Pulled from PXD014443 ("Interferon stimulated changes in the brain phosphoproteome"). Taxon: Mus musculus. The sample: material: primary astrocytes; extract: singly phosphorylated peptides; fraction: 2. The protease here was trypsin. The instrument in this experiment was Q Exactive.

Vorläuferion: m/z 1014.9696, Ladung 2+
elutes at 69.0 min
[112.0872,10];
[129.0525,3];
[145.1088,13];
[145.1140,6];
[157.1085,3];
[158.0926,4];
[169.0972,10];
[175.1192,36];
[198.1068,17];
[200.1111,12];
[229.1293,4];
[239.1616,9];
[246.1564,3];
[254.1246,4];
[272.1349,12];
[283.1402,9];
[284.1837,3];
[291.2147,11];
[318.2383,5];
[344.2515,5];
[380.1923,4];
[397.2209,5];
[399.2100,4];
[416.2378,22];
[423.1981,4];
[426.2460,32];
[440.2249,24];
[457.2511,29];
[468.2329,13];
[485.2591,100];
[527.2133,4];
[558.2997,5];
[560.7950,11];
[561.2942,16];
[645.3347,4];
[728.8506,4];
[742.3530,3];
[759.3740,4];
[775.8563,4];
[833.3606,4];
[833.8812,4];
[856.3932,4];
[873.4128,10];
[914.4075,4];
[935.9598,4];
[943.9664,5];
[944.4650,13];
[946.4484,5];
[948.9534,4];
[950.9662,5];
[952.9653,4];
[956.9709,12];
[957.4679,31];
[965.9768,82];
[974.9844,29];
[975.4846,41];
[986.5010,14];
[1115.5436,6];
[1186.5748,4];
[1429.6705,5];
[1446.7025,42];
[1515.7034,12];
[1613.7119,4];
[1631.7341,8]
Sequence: [iTRAQ4plex]-RDS[Phospho]PYAEINNSTPANR
Match confidence: confident
Elemental formula: C78[13C]3H130N26[15N]O32P
Monoisotopic mass: 2027.9184 Da
Precursor mass error: +3.1 ppm
Explained intensity: 56%
Bonds covered: 11 of 15
Protein: Multiple epidermal growth factor-like domains protein 10 (Megf10, Q6DIB5)
Protein positions: 1057-1072
Protein's organism: Mus musculus
Neutral mass: 2027.925 Da
What each peak is: imm. R-NH3 = 112.0872 | whole tag = 145.1088 | y1-H2O = 157.1085 | y1-NH3 = 158.0926 | internal PA = 169.0972 | y1 = 175.1192 | y2-NH3 = 272.1349 | internal PAN = 283.1402 | b2-NH3 = 399.2100 | b2 = 416.2378 | y4-NH3 = 440.2249 | y4 = 457.2511 | b3-H3PO4 = 485.2591 | y5 = 558.2997 | y6 = 645.3347 | y7-NH3 = 742.3530 | y7 = 759.3740 | y8-NH3 = 856.3932 | y8 = 873.4128 | precursor-H3PO4^2+ = 965.9768 | y9 = 986.5010 | y10 = 1115.5436 | y11 = 1186.5748 | y13-NH3 = 1429.6705 | y13 = 1446.7025